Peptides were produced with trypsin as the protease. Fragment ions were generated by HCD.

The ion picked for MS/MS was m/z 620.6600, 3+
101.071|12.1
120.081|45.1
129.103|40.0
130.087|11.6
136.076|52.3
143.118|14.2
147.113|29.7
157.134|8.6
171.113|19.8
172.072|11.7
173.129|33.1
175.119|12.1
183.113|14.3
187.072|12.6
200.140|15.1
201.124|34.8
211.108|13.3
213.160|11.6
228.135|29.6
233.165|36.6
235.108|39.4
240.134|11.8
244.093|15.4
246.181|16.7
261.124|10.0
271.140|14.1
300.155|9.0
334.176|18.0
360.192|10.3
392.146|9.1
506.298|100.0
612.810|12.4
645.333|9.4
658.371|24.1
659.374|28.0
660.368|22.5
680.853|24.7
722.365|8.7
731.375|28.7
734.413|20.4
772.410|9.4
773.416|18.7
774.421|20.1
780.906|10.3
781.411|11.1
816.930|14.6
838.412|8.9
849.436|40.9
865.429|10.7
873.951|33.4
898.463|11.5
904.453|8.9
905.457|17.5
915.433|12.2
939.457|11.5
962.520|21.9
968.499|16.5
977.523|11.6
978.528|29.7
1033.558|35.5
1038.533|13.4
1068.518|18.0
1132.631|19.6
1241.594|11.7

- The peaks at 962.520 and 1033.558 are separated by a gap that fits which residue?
  Between the peaks lies a gap of 71.038, matching alanine (A), for which the residue mass is 71.037.

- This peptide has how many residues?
  It has 16 residues.

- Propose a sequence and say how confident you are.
  1) INEDQKVALDLDPYVK (prob. 90%)

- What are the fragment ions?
  imm. Q	101.071
y1-H2O	129.103
y1-NH3	130.087
imm. Y	136.076
y1	147.113
a2	200.140
b2-NH3	211.108
b2	228.135
y2	246.181
int ALD	300.155
int PYV	360.192
y4	506.298
y6	734.413
y14 2+	816.930
y7	849.436
y15-NH3 2+	865.429
y15 2+	873.951
b8	898.463
y8	962.520
y9	1033.558
y10	1132.631

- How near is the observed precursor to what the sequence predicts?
  The error is -5.1 ppm relative to the theoretical m/z of 620.6632.

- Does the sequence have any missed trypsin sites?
  1 altogether: after K6.